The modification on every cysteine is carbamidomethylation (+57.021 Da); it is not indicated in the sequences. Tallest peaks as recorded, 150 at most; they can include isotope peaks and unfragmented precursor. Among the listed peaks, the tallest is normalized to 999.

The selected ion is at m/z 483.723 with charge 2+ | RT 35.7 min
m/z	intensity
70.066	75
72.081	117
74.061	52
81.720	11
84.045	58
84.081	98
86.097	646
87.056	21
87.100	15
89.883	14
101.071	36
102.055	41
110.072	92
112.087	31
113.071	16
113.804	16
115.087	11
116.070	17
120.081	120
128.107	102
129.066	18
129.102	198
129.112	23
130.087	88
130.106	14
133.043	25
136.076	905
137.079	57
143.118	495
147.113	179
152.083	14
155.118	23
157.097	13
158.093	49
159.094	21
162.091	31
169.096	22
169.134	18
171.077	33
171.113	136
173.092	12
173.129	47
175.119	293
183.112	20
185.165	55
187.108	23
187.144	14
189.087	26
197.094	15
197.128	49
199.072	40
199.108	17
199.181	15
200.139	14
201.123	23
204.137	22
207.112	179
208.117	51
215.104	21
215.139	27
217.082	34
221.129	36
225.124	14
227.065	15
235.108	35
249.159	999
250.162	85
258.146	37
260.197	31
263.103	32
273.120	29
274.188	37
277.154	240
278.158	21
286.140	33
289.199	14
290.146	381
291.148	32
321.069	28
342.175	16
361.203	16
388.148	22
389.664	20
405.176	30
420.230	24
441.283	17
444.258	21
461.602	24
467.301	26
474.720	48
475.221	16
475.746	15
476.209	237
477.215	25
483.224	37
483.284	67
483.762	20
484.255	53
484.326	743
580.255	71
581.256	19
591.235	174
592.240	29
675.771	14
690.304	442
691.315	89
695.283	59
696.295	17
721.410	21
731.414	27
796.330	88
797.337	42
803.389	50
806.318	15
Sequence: GLTDCCLK (99%)
Formula: C38H67N11O14S2
Calculated monoisotopic mass: 965.4310 Da
Share of listed intensity explained: 24%
Bond coverage: 6 of 7
Source protein: Mitochondrial ornithine transporter 1 (Slc25a15, Q9WVD5)
Residues: 46-53
Residues whose order the peaks leave open: G1-L2
Fragment ions:
74.061  T immonium
84.081  K-NH3 immonium
86.097  L/I immonium
87.100  L/I immonium iso1
129.102  y1-H2O
130.087  y1-NH3
130.106  y1-H2O iso1
133.043  C(cam) immonium
143.118  a2
147.113  y1
171.113  b2
260.197  y2
389.664  y6-H2O 2+
420.230  y3
474.720  parent-H2O 2+
475.221  parent-H2O 2+ iso1
580.255  y4
581.256  y4 iso1
695.283  y5
796.330  y6
797.337  y6 iso1

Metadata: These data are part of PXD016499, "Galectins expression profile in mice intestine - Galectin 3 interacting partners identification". Sample species: Mus musculus. Protease used: trypsin. Note that fragmentation was by HCD.